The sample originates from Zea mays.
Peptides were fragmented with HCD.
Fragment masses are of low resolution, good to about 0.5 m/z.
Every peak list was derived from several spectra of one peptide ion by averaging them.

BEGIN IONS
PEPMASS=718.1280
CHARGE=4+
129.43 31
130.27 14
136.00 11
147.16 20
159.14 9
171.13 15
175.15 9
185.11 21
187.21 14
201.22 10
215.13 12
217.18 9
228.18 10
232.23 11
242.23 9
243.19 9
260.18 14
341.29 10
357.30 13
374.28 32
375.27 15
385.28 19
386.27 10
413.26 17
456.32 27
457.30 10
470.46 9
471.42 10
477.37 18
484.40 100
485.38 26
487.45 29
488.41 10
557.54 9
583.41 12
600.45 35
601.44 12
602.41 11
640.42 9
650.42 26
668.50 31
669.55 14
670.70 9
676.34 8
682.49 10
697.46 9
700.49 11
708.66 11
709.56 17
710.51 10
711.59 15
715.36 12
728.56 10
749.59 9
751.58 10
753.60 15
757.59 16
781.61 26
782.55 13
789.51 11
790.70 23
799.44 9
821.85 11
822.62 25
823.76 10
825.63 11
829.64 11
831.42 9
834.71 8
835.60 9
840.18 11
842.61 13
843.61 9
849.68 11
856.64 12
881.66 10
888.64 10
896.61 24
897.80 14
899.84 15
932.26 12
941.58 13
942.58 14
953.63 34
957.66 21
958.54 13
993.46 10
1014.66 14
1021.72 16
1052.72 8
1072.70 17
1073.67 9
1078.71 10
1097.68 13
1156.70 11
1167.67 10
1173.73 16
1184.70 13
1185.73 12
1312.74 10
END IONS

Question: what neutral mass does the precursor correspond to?
Neutral mass: 2868.483 Da; formula: (m/z − 1.00728) × 4.

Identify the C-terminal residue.
Lysine (K).

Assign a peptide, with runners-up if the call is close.
RDLVPSIDSNSKPSTVTDDNQLLNLK
Estimated confidence: 99%

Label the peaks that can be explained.
147.16 = y1; 260.18 = y2; 357.30 = a3 or y3-NH3; 374.28 = y3; 385.28 = b3; 470.46 = y4-NH3; 484.40 = b4; 485.38 = b4 iso1; 487.45 = y4; 488.41 = y4 iso1; 600.45 = y5; 601.44 = y5 iso1; 668.50 = b6; 669.55 = b6 iso1; 711.59 = y6-NH3; 728.56 = y6; 753.60 = a7; 781.61 = b7; 782.55 = b7 iso1; 799.44 = b15++; 825.63 = y7-NH3; 842.61 = y7; 896.61 = b8; 897.80 = b8 iso1; 957.66 = y8; 958.54 = y8 iso1; 1014.66 = b19++; 1072.70 = y9; 1073.67 = y9 iso1; 1097.68 = b10; 1156.70 = y10-NH3 or a11; 1167.67 = b11-NH3; 1173.73 = y10; 1184.70 = b11; 1312.74 = b12

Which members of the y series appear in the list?
y1, y2, y3, y4, y5, y6, y7, y8, y9 and y10.

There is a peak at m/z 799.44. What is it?
The signal at m/z 799.44 is annotated b15++: the first 15 residues (RDLVPSIDSNSKPST), charge 2+.